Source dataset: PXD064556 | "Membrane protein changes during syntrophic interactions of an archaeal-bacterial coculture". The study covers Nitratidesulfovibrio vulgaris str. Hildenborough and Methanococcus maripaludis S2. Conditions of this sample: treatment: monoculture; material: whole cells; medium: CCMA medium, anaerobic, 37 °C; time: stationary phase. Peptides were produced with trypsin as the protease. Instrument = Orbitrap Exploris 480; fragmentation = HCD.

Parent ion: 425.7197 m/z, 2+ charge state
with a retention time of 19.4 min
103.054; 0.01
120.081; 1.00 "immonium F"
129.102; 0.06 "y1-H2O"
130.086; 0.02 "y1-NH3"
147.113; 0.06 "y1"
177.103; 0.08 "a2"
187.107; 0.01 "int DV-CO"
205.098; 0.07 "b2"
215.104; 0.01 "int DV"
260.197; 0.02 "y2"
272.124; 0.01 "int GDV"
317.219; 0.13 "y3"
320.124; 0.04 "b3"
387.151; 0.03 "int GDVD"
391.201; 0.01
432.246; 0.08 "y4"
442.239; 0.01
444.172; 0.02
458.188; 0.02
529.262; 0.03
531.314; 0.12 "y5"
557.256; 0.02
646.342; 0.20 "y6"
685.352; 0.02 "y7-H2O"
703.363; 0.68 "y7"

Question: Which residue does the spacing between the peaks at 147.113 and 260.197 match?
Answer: That is a gap of 113.084, so it matches leucine or isoleucine (L/I) (residue mass 113.084).

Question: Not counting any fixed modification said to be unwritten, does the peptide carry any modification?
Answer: No reportable modification.

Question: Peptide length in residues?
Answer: 8 residues long.

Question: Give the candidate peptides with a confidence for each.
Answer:
  FGDVDGLK 99%

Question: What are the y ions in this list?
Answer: y1, y2, y3, y4, y5, y6 and y7.

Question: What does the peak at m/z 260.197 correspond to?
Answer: m/z 260.197: y2, the last 2 residues (LK), charge 1+.